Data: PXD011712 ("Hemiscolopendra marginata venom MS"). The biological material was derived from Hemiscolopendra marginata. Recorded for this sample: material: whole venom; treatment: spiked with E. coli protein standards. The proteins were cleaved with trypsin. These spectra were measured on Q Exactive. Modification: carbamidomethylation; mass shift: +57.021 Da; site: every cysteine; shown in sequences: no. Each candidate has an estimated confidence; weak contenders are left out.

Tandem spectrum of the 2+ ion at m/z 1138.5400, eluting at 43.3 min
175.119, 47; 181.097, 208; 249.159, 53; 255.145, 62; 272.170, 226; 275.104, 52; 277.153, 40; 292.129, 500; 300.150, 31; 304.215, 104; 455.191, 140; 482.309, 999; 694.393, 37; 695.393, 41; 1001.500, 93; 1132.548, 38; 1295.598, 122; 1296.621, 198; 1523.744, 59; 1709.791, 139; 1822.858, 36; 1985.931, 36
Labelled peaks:
m/z 175.119: y1 +R
m/z 272.170: y2 +P
m/z 482.309: y4 +PI
m/z 694.393: y6 +PD
m/z 1001.500: y9 +GSY
m/z 1132.548: y10 +M
m/z 1295.598: y11 +Y
m/z 292.129: b2 +YQ
m/z 455.191: b3 +Y
m/z 255.145: y2-NH3
m/z 275.104: b2-NH3
m/z 249.159: internal YL-CO
m/z 277.153: internal YL
Rank 1: YQYLGENIYMGSYPDPIPR, probability 0.99
Elemental formula: C105H150N24O31S; Precursor mass error: +1.5 ppm; Cleavages seen: 9 of 18; Neutral mass: 2275.065 Da